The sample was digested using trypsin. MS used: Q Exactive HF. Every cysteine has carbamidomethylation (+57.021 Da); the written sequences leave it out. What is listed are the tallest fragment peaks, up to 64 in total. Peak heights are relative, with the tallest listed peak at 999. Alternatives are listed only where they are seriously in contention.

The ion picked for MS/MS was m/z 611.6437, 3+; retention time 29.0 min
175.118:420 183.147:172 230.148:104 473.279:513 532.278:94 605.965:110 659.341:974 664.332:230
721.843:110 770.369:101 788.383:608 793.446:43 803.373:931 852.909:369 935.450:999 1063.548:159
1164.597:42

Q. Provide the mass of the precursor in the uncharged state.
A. 1831.909 Da [(m/z − 1.00728) × 3].

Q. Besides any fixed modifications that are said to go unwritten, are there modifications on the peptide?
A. No, none.

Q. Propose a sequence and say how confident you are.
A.
1. KVYDYTKFEGEGAAVR	almost certain, 99%

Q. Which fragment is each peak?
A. y9 at 935.450, y7 at 659.341, y14++ at 803.373, y8 at 788.383, y5 at 473.279, y1 at 175.118, y15++ at 852.909, y12++ at 664.332, y10 at 1063.548, y13++ at 721.843, precursor-NH3+++ at 605.965, TK internal at 230.148, b6 at 770.369, y10++ at 532.278, y11 at 1164.597

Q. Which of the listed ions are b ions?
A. b6.

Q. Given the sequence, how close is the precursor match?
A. Compared with the calculated m/z (611.6441), the error amounts to -0.6 ppm.